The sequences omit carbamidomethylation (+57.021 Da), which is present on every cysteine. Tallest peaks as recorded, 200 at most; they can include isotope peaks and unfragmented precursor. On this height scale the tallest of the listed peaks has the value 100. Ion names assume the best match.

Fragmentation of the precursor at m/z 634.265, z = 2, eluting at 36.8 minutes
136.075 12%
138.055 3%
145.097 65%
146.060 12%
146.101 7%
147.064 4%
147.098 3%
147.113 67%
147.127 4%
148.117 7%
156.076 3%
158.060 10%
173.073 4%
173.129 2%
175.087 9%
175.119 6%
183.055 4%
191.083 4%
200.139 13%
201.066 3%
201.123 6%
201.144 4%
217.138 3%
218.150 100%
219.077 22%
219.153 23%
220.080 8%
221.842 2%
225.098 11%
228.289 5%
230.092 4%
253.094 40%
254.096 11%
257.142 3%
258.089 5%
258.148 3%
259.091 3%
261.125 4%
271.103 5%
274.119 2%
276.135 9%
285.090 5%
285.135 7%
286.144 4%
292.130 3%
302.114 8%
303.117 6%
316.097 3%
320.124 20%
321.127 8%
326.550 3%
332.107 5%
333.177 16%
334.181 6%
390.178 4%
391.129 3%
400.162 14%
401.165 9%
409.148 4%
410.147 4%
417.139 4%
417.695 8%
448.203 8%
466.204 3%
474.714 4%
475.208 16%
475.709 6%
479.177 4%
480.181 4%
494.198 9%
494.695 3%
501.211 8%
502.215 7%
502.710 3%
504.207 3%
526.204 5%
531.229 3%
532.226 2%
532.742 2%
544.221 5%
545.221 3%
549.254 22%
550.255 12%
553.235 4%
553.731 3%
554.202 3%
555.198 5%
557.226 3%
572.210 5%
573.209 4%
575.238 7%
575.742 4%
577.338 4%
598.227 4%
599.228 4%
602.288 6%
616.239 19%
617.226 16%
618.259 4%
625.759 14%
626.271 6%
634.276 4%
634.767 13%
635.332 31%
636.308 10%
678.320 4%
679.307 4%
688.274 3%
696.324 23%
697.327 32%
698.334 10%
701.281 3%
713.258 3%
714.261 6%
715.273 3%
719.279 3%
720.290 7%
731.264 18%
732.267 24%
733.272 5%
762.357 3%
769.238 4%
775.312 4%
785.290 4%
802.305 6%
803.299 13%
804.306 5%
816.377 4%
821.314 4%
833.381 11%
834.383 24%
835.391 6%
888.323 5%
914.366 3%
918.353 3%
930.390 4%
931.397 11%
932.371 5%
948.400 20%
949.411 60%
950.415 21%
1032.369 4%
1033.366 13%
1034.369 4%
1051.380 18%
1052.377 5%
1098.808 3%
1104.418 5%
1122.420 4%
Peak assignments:
147.113 y1
218.150 y2
333.177 y3
448.203 y4
549.254 y5
696.324 y6
833.381 y7
948.400 y8
320.124 b2
572.210 b4
719.279 b5
200.139 y2-H2O
201.123 y2-NH3
532.226 y5-NH3
930.390 y8-H2O
302.114 b2-H2O
417.139 b3-H2O
554.202 b4-H2O
1032.369 b8-H2O
292.130 a2
332.107 int TDD
400.162 int DHF
479.177 int FTDD
501.211 int DHFT
148.117 y1 isotope
201.144 y2-H2O isotope
219.153 y2 isotope
321.127 b2 isotope
334.181 y3 isotope
550.255 y5 isotope
Putative peptide: TW(+31.99)DHFTDDAK
Posterior probability: 0.90
Elemental formula: C55H74N14O21
Theoretical neutral mass: 1266.5153 Da
Explained intensity: 31%
From protein: Egg-specific protein (693022, Q17219)
Location: 160-169
Protein's organism: Bombyx mori
Measured neutral mass: 1266.515 Da

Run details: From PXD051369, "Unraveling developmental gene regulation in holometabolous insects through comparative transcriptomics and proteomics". The sample was taken from Bombyx mori. Recorded for this sample: material: whole animal; time: egg, freshly laid (white); stage: egg. Proteolysis: trypsin. Precursors were fragmented using HCD; instrument: Orbitrap Exploris 480.